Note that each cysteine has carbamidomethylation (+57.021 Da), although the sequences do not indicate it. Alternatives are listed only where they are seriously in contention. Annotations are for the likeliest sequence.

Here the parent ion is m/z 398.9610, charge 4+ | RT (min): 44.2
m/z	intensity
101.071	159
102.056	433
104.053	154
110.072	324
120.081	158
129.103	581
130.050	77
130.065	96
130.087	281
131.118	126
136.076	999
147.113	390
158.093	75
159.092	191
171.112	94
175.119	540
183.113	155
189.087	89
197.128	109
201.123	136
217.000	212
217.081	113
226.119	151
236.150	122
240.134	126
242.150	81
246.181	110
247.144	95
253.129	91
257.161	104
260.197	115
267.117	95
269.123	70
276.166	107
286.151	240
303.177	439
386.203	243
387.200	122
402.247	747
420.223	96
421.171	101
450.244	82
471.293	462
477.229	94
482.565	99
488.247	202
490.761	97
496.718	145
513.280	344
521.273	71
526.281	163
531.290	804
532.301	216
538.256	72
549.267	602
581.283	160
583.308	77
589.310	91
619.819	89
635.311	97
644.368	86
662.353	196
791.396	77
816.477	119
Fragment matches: 147.113 = y(1) +K; 246.181 = y(2) +V; 471.293 = y(4) +PQ; 236.150 = y(4)++; 490.761 = y(8)++; 526.281 = y(9)++ +A; 242.150 = b(2) +LQ; 129.103 = y(1)-H2O; 130.087 = y(1)-NH3; 101.071 = Q immonium; 102.056 = E immonium; 110.072 = H immonium; 159.092 = W immonium
Sequence: LQNWAHEKDPQVK [firm, 99%]
Mods: none | Chemical formula: C71H109N21O21 | Explained intensity: 26% | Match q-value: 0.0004 | Source protein: Vacuolar protein sorting-associated protein 11 homolog (VPS11, Q9H270) | Residues: 631-643 | Organism: Homo sapiens | Neutral mass: 1591.815 Da | Residues the ladder does not order: L1-Q2, N3-W4, H6-D9, P10-Q11

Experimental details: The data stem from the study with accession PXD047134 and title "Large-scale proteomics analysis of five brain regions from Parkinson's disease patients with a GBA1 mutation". Species of origin: Homo sapiens. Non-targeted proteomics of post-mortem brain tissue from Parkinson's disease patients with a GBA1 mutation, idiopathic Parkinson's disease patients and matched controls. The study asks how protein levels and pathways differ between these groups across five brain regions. Sample details: material: brain tissue; clinical group: idiopathic Parkinson's disease. Digested with trypsin. Spectra were recorded on Q Exactive HF using HCD fragmentation.